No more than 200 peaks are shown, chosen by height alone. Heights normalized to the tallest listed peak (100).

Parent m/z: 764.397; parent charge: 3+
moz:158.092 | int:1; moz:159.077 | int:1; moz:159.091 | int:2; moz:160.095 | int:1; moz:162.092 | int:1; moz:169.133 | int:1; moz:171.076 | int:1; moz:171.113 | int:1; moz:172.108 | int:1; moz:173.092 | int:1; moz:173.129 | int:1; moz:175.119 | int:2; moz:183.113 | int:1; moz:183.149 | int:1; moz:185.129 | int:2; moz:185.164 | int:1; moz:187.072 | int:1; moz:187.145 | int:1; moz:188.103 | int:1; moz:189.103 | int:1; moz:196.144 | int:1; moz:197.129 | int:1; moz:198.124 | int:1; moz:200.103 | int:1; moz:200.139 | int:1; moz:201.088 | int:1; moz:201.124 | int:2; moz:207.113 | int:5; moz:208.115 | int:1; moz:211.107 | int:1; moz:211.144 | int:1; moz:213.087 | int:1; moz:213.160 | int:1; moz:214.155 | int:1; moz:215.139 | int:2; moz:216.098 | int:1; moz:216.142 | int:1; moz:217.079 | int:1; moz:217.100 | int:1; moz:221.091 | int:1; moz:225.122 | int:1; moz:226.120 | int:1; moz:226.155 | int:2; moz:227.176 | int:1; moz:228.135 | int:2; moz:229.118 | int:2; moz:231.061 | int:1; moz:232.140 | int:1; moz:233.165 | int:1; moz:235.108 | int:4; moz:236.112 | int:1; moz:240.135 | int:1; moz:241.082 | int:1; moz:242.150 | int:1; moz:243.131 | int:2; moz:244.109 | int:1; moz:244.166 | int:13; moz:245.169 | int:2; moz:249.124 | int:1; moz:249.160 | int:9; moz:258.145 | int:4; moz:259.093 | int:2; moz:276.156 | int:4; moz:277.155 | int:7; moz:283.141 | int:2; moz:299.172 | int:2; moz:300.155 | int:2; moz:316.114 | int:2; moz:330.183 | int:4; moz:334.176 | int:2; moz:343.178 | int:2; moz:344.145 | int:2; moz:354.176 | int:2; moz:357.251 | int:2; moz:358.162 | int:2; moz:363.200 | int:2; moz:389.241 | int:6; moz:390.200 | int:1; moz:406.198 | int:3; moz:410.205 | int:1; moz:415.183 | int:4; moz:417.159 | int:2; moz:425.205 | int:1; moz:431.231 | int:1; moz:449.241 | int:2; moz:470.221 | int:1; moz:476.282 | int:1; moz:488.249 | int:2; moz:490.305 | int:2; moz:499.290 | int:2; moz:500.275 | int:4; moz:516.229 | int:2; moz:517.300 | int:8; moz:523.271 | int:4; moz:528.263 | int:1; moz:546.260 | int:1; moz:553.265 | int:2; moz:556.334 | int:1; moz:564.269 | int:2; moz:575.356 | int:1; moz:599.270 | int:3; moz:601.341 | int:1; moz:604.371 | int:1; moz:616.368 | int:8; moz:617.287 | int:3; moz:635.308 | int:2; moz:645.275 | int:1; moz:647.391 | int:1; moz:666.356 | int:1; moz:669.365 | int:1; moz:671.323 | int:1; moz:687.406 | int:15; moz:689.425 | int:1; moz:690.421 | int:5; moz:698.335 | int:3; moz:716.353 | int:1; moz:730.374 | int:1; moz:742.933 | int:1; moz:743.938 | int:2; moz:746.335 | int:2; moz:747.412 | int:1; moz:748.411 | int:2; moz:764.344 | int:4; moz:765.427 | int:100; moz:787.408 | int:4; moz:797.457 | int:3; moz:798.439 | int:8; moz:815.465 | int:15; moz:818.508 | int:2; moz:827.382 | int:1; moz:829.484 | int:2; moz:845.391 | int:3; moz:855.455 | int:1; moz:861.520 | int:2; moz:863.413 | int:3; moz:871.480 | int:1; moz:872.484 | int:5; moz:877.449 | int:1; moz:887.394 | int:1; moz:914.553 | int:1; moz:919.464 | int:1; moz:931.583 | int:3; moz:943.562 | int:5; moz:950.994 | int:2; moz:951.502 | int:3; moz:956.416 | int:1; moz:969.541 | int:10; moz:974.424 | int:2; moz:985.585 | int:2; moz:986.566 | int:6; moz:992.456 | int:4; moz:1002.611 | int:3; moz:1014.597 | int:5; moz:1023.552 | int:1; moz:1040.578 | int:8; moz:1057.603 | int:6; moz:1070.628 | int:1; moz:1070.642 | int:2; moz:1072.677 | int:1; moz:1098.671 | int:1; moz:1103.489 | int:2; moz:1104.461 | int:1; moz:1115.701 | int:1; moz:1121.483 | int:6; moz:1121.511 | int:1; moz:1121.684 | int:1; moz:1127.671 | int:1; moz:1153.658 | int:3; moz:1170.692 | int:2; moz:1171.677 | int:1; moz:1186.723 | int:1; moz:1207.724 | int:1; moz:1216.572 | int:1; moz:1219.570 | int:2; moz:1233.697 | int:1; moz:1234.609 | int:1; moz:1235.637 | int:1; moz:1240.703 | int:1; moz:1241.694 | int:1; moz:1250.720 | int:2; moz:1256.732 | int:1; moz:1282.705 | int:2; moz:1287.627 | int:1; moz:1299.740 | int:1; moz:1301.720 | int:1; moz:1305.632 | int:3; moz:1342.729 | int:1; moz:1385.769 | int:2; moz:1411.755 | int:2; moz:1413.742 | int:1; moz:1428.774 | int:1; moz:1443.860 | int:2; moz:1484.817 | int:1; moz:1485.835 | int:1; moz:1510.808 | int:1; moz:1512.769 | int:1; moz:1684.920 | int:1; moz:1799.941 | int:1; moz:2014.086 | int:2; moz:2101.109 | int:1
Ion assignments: y_7 815.465, y_6 687.406, y_8-NH3 969.541, y_9-NH3 1040.578, y_4 517.300, y_5 616.368, y_7-NH3 798.439, y_9 1057.603, y_8 986.566, y_3 389.241, a_2 207.113, b_2 235.108, y_2 276.156, y_4-NH3 500.275, internal-DAEV 415.183, b_3-H2O 330.183, y_2-H2O 258.145, b_9 992.456, b_8 863.413, y_7-H2O 797.457, y_10-NH3 1153.658, b_12 1305.632, internal-EE 259.093, internal-LT 215.139, internal-QAV 299.172, b_4 449.241, b_7-H2O 746.335, b_6 635.308, internal-DAE 316.114, internal-EVE 358.162, internal-SL 201.124, y_4-H2O 499.290, internal-AEV 300.155, b_10-H2O 1103.489, internal-EV 229.118, internal-VQ 228.135, y_12-NH3 1411.755, b_5 564.269, internal-LA 185.129, y_11-NH3 1282.705, y_10 1170.692, y_15-H2O(2+) 855.455, internal-LT-H2O 197.129, b_2-H2O 217.100, y_12 1428.774, b_5-H2O 546.260, b_4-H2O 431.231, internal-AE 201.088, y_11 1299.740, internal-QA-CO 172.108, internal-EE-H2O 241.082, internal-SL-CO 173.129, b_11-H2O 1216.572, internal-DA 187.072, internal-AV 171.113, internal-QA 200.103, internal-QI 242.150, b_10 1121.511, y_13-NH3 1510.808, internal-LT-CO 187.145, b_2 M+1 236.112, internal-EV-H2O 211.107, a_2 M+1 208.115, internal-QI-CO 214.155, internal-SL-H2O 183.113, internal-VQ-CO 200.139, internal-AE-CO 173.092, internal-LT M+1 216.142, internal-DA-CO 159.077
Candidates: {"FSLTDAEVEELAK[+43.0058]QAVQIEK": "fairly high"}
Calculated mass: 2290.1693 Da
Cleavages seen: 15 of 19
Order not shown by the fragments: F1-S2, L3-T4, E7-V8, E19-K20

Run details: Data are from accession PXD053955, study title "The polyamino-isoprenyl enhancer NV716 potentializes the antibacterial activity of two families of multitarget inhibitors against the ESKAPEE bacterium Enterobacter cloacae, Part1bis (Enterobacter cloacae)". Organism of origin: Enterobacter cloacae. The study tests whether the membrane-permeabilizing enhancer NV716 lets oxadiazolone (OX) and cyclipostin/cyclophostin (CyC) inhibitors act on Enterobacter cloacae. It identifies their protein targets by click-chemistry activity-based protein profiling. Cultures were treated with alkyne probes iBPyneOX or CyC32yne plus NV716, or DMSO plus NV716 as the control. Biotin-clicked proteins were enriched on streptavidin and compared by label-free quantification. Digested with trypsin. Instrument for these spectra: Q Exactive Plus. The peak lists were processed by MaxQuant, which moves fragments of known charge to their 1+ m/z.